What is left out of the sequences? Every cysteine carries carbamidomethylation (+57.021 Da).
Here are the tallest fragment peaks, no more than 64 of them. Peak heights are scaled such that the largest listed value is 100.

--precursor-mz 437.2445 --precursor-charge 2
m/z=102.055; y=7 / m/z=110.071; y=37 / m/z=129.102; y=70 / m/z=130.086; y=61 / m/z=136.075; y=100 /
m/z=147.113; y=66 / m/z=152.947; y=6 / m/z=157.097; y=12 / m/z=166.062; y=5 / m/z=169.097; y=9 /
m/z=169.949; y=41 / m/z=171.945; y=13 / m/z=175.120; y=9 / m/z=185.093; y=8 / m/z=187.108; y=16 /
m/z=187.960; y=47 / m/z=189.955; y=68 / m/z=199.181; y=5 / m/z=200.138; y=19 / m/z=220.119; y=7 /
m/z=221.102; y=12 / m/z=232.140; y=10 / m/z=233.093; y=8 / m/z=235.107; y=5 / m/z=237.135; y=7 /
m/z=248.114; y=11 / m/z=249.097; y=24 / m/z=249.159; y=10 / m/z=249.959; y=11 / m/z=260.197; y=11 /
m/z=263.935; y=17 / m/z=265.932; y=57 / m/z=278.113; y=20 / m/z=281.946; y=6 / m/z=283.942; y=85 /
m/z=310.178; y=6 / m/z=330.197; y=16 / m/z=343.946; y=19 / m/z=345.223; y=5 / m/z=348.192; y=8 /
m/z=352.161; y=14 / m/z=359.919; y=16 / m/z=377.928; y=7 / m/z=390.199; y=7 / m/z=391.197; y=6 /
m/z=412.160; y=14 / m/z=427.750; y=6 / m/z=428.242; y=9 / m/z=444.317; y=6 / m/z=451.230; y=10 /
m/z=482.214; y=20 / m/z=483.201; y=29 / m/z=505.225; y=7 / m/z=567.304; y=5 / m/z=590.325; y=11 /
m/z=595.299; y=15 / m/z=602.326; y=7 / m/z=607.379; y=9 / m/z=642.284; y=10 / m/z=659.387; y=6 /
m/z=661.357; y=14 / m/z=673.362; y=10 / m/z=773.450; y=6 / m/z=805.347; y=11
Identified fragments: immonium H (110.07); y1-H2O (129.10); y1-NH3 (130.09); immonium Y (136.08); y1 (147.11); a2 (187.11); y2 (310.18); y5²⁺ (330.20); b3 (352.16); p-H2O²⁺ (428.24); b4 (451.23); y5 (659.39)
Best match: DVHVIYK 98%
Modified residues: none | Elemental formula: C41H64N10O11 | Calculated monoisotopic mass: 872.4756 Da | Precursor mass error: -1.3 ppm | Bond coverage: 5 of 6 | Observed mass: 872.474 Da | Residues whose order the peaks leave open: D1-V2
Another precursor seems to contribute: IYNIYHDNEK, charge 3, m/z 436.88; its peaks: y3 (390.20); b3 (391.20); y4 (505.23); y5 (642.28); y6 (805.35)

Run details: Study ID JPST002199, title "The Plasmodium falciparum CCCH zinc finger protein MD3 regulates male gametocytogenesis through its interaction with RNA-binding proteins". Sample conditions: organism: Plasmodium falciparum. Proteins were proteolysed with trypsin. Fragmented using HCD.